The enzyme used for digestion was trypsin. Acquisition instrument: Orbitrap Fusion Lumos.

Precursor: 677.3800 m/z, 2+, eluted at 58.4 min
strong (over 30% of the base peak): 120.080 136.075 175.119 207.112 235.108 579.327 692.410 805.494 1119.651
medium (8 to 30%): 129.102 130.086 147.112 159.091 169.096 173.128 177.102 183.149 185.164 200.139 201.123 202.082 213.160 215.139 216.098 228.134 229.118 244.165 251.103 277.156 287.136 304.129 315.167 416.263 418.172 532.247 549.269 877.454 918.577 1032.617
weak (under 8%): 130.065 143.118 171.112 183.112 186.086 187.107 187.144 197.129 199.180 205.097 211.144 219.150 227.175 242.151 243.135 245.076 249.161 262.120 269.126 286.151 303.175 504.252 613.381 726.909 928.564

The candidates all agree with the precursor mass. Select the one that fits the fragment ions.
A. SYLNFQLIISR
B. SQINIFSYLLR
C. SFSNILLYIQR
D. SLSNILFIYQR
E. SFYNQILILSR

SFSNILLYIQR, choice C. b and y ions with a match: 2 for A, 2 for B, 11 for C, 4 for D and 3 for E.

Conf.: secure
Peak labels:
- Imm-F, 120.08
- Imm-Y, 136.08
- y1, 175.12
- internal-IL-28, 199.18
- internal-NI-28, 200.14
- internal-SN, 202.08
- a2, 207.11
- internal-IL, 227.18
- internal-NI, 228.13
- b2, 235.11
- internal-IQ, 242.15
- internal-LY-28, 249.16
- internal-LY, 277.16
- y2-17, 286.15
- y2, 303.18
- b3-18, 304.13
- internal-SNI, 315.17
- y3, 416.26
- b4-18, 418.17
- b5, 549.27
- y4, 579.33
- y5, 692.41
- y6, 805.49
- y7, 918.58
- y8, 1032.62
- y9, 1119.65